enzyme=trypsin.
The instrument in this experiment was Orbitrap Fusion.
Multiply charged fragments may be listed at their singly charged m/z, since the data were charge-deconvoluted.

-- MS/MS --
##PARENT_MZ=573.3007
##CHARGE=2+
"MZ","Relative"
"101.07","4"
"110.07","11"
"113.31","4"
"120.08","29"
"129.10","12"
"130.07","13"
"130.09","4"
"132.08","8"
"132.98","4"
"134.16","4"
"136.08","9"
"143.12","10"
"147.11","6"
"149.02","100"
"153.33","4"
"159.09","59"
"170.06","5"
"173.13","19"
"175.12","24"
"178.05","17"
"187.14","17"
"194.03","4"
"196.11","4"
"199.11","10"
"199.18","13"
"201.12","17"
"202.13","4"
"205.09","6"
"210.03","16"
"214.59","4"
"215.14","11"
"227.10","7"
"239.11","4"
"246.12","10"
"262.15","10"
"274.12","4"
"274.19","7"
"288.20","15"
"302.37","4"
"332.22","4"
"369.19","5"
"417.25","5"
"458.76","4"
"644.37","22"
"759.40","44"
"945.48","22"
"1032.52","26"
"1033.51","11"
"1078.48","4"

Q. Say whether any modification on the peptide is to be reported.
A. None.

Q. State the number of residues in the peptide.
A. 9 residues long.

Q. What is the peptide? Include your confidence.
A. ISWDNIELR
Est. probability: 99%

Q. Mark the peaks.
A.
m/z 175.12: y1
m/z 288.20: y2
m/z 417.25: y3
m/z 644.37: y5
m/z 759.40: y6
m/z 945.48: y7
m/z 1032.52: y8
m/z 201.12: b2
m/z 369.19: b3-H2O
m/z 173.13: a2
m/z 159.09: imm(W)

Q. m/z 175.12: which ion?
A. m/z 175.12 = y1; the last residue (R), charge 1+.

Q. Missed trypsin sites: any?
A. None present.

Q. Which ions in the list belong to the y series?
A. y1, y2, y3, y5, y6, y7 and y8.